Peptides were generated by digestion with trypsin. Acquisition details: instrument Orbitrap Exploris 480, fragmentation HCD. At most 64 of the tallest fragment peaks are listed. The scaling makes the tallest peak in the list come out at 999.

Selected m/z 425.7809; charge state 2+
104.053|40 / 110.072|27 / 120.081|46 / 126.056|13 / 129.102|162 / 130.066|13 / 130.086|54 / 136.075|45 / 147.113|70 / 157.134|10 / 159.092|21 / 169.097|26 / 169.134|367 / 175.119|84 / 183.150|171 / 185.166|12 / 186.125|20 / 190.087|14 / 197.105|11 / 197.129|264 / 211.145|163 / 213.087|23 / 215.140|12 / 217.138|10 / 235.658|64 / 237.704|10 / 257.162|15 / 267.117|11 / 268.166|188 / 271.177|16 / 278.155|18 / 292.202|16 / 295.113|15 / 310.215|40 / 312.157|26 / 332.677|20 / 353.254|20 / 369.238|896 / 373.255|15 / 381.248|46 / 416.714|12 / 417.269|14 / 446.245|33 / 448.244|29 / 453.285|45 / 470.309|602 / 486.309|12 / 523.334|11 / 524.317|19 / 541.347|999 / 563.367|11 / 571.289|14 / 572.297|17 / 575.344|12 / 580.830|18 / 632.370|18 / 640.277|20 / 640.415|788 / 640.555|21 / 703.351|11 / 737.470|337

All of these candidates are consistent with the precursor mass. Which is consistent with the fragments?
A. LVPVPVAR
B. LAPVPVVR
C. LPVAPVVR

C, that is, LPVAPVVR. b and y ion matches: 6 for A, 7 for B and 12 for C.

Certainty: confident, 99%
Marked peaks: [(175.119, "y1"), (373.255, "y3"), (470.309, "y4"), (235.658, "y4++"), (541.347, "y5"), (271.177, "y5++"), (640.415, "y6"), (737.470, "y7"), (369.238, "y7++"), (211.145, "b2"), (310.215, "b3"), (381.248, "b4"), (257.162, "y2-NH3"), (453.285, "y4-NH3"), (524.317, "y5-NH3"), (292.202, "b3-H2O"), (183.150, "a2"), (353.254, "a4"), (417.269, "parent-NH3++"), (169.097, "int(AP)"), (169.134, "int(PV-CO)"), (197.129, "int(PV)"), (268.166, "int(PVA)")]